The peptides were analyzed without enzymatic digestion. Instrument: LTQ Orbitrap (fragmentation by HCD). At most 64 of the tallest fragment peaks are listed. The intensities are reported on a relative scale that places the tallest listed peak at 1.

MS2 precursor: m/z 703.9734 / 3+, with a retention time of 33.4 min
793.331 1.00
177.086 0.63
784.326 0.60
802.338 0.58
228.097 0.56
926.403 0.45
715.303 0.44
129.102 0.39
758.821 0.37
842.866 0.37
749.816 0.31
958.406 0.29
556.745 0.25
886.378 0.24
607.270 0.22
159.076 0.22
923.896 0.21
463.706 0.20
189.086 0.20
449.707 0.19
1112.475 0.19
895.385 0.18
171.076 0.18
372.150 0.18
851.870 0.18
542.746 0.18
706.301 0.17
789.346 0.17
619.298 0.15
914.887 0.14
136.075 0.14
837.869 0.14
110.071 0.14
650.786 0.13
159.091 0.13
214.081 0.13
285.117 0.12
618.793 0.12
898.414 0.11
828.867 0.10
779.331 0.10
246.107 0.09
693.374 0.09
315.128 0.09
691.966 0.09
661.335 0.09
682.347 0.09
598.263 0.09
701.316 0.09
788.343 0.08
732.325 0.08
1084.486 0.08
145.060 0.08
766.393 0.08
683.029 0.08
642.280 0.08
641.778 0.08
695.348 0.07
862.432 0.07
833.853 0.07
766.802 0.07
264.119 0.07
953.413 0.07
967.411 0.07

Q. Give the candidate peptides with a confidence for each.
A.
1) GSSERGSAGHWTSESSVSGSTG [firm]

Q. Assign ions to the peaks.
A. {"110.07": "immonium H", "145.06": "b2+", "159.08": "y2-H2O+", "159.09": "immonium W", "171.08": "internal-TS-H2O", "177.09": "y2+", "189.09": "internal-TS", "214.08": "b3-H2O+", "246.11": "y3-H2O+", "264.12": "y3+", "463.71": "b10++", "556.75": "b11++", "598.26": "b12-H2O++", "607.27": "b12++", "641.78": "b13-H2O++", "642.28": "b13-H2O++ 13C", "650.79": "b13++", "706.30": "b14-H2O++", "715.30": "b14++", "732.33": "b8+", "749.82": "b15-H2O++", "758.82": "b15++", "788.34": "y17-H2O++", "789.35": "b9+", "793.33": "b16-H2O++", "802.34": "b16++", "842.87": "b17-H2O++", "851.87": "b17++", "886.38": "b18-H2O++", "895.39": "b18++", "898.41": "a10+", "914.89": "b19-H2O++", "923.90": "b19++", "926.40": "b10+", "958.41": "b20-H2O++", "967.41": "b20++", "1084.49": "a11+", "1112.48": "b11+"}

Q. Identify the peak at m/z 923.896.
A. Peak m/z 923.896 -> b19++: the first 19 residues (GSSERGSAGHWTSESSVSG), charge 2+.

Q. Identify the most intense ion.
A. The identity of the m/z 793.331 peak is b16-H2O++: the first 16 residues (GSSERGSAGHWTSESS), charge 2+ after loss of water.